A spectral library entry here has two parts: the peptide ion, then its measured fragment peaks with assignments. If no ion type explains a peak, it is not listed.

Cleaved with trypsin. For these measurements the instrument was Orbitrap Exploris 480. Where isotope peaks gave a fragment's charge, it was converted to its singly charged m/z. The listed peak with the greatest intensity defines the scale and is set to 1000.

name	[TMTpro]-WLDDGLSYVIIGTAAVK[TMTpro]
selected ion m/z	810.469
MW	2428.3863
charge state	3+
m/z (Th),rel_int,assignment
1353.689,83,b9
1254.629,167,b8
1236.622,219,b8-H2O
1091.566,404,b7
1073.558,1000,b7-H2O
1004.536,380,b6
963.619,37,y7
892.454,157,b5 isotope
891.453,151,b5
850.529,104,y6
834.433,73,b4
719.402,40,b3
692.463,38,y4
621.424,390,y3
604.377,90,b2
550.388,358,y2
451.319,363,y1
305.213,56,cleaved tag
251.102,37,SY internal
223.108,93,SY-CO internal
136.075,800,imm. Y
Match probability: 0.99